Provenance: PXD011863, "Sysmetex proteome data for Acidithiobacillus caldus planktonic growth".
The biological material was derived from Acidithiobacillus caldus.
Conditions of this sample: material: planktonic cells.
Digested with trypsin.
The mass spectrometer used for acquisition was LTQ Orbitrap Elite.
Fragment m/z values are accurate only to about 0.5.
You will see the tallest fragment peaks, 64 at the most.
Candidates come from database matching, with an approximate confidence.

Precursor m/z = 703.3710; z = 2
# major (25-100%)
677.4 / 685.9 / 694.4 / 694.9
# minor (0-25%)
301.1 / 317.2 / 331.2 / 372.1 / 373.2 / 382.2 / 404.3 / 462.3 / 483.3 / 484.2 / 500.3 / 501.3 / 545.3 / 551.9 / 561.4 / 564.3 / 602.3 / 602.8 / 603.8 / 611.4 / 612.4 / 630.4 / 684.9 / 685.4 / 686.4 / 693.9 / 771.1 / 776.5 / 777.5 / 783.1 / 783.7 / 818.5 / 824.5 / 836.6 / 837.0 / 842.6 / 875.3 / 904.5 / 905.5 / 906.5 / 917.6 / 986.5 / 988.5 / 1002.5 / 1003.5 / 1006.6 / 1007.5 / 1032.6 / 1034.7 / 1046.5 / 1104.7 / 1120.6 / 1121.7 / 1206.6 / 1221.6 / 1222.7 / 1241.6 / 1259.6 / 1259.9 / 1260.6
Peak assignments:
317.2,y3
404.3,y4
483.3,b5-H2O
501.3,b5
564.3,y5
602.3,a6 or y11-H2O^2
611.4,y11^2
630.4,b6
677.4,y6
694.4,prec-H2O^2
776.5,y7
777.5,y7 isotope
824.5,b8-H2O
842.6,b8
905.5,y8
906.5,y8 isotope
1002.5,b9
1006.6,y9
1007.5,y9 isotope
1120.6,y10
1121.7,y10 isotope
1221.6,y11
1222.7,y11 isotope
Suggested sequence: LATNTEVLC(cam)SGLK [99%]
PTMs: carbamidomethylation on C9 | Elemental formula: C59H104N16O21S | Monoisotopic mass: 1404.7283 Da | Intensity explained: 54% | Bond coverage: 9 of 12 | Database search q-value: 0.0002 | Protein: Glutamate-1-semialdehyde 2,1-aminomutase (hemL, A0A1E7YK46) | Location: 327-339 | Taxon: Acidithiobacillus caldus | Neutral mass: 1404.727 Da